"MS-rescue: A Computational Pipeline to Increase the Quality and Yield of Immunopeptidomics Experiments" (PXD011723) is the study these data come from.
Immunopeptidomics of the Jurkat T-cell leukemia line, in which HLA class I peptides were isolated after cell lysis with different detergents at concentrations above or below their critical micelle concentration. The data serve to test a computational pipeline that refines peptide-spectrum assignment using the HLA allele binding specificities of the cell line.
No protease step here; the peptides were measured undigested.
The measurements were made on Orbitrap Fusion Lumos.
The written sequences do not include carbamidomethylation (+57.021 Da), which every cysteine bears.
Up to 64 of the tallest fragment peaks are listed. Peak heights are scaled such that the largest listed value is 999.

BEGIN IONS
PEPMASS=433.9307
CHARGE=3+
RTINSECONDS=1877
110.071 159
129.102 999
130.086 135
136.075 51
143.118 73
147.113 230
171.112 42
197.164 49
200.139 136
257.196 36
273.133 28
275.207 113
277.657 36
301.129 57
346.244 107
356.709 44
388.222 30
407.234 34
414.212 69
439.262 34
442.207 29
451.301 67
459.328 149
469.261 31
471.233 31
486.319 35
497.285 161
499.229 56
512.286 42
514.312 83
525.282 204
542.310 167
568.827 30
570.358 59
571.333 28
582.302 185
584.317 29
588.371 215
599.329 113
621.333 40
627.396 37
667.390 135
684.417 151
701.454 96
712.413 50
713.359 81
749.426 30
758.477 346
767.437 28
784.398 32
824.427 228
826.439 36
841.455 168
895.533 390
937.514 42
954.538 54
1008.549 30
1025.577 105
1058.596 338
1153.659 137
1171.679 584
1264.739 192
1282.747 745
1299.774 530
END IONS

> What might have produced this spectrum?
KLYHGLELAKK - high, 99%

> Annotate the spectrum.
ion	m/z
Imm-H	110.071
y1-H2O+	129.102
y1-NH3+	130.086
Imm-Y	136.075
int(GL-CO)	143.118
y1+	147.113
int(GL)	171.112
int(AK)	200.139
y2-H2O+	257.196
int(YH-CO)	273.133
y2+	275.207
int(YH)	301.129
y3+	346.244
b6++	356.709
b3-NH3+	388.222
int(LYH)	414.212
y8-H2O++	439.262
y4+	459.328
b8-NH3++	469.261
int(LYHG)	471.233
a4+	514.312
b4-NH3+	525.282
b4+	542.310
b10-NH3++	568.827
y5-H2O+	570.358
a5+	571.333
b5-NH3+	582.302
y5+	588.371
b5+	599.329
a6+	684.417
y6+	701.454
b6+	712.413
y7+	758.477
b7-NH3+	824.427
b7+	841.455
y8+	895.533
b8-NH3+	937.514
b8+	954.538
b9-NH3+	1008.549
b9+	1025.577
y9+	1058.596
y10+	1171.679
parent+	1299.774

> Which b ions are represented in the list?
b4, b5, b6, b7, b8 and b9.

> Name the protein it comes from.
Cell division control protein 45 homolog (CDC45, O75419), residues 411 to 421.

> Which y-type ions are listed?
y1, y2, y3, y4, y5, y6, y7, y8, y9 and y10.

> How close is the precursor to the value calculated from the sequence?
theoretical_mz=433.9310; error=-0.6 ppm.